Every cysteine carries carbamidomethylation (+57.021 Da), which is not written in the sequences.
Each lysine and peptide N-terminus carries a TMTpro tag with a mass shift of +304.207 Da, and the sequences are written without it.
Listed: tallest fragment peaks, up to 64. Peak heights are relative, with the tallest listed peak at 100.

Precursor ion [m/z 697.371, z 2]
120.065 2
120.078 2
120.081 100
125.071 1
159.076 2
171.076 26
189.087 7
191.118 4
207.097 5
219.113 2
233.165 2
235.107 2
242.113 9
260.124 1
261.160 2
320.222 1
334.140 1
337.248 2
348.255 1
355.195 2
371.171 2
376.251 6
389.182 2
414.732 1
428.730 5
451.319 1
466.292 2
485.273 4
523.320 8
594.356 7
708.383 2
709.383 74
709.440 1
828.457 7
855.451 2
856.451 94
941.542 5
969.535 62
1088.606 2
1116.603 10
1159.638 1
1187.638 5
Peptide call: AFADFLFAST, almost certain
Theoretical neutral mass: 1392.7250 Da
Explained intensity: 86%
Bond coverage: 9 of 9
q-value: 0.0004
Protein match: Dolichyl-diphosphooligosaccharide--protein glycosyltransferase subunit DAD1 (Dad1, P61804)
Location: 93-102
Species: Mus musculus
Specificity: one end was not made by the enzyme
Residues the ladder does not order: none
Assigned peaks: y1 at 120.07, y2 at 207.10, b1 at 376.25, b2 at 523.32, b3 at 594.36, b4 at 709.38, b5 at 856.45, b6 at 969.54, b7 at 1116.60, b8 at 1187.64, y2-H2O at 189.09, y3-H2O at 260.12, a1 at 348.26, a5 at 828.46, a6 at 941.54, a7 at 1088.61, internal AS at 159.08, internal FA-CO at 191.12, internal FA at 219.11, internal FL-CO at 233.17, internal FL at 261.16, internal FAD at 334.14, Imm-F at 120.08

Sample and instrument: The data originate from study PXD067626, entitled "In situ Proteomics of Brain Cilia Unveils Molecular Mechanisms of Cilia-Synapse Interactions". Sample: Mus musculus. Protease for the digest: trypsin. Fragmentation by HCD.